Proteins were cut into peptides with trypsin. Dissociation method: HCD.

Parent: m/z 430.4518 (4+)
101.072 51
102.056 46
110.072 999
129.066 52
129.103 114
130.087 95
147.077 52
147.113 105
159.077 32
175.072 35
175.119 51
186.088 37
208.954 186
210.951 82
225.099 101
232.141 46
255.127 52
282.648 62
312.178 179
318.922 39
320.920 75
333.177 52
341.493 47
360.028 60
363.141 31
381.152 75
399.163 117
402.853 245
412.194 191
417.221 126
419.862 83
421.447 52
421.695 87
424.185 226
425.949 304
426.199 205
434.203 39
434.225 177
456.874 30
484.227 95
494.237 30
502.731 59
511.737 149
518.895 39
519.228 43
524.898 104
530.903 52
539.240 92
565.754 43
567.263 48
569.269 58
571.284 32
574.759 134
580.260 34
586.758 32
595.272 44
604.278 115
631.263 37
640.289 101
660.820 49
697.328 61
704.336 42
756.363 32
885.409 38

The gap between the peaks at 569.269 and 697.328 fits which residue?
A difference of 128.059 is observed; it matches glutamine (Q), residue mass 128.059.

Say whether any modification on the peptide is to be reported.
Nope.

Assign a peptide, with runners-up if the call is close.
HSSSLGQHENAHTGEK, probability 99%

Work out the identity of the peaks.
101.072 imm(Q) | 102.056 imm(E) | 110.072 imm(H) | 129.103 y1-H2O | 130.087 y1-NH3 | 147.077 internal-SS-CO | 147.113 y1 | 159.077 internal-TG | 175.072 internal-SS | 186.088 internal-GQ | 225.099 b2 | 333.177 y3 | 341.493 y9 3+ | 381.152 b4-H2O | 399.163 b4 | 425.949 parent-H2O 4+ | 426.199 parent-NH3 4+ | 434.203 y8-H2O 2+ | 434.225 y4 | 494.237 b5-H2O | 502.731 y9-H2O 2+ | 511.737 y9 2+ | 524.898 b15 3+ | 539.240 b10 2+ | 565.754 b11-H2O 2+ | 569.269 b6 | 571.284 y5 | 574.759 b11 2+ | 595.272 y11-H2O 2+ | 604.278 y11 2+ | 660.820 y12 2+ | 697.328 b7 | 704.336 y13 2+ | 756.363 y7 | 885.409 y8

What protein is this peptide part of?
Zinc finger protein 90 homolog (ZFP90, Q8TF47), residues 293 to 308.

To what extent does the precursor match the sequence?
The mass error is +0.7 ppm, as the calculated m/z is 430.4515.

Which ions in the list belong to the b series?
b2, b4, b6, b7, b10, b11 and b15.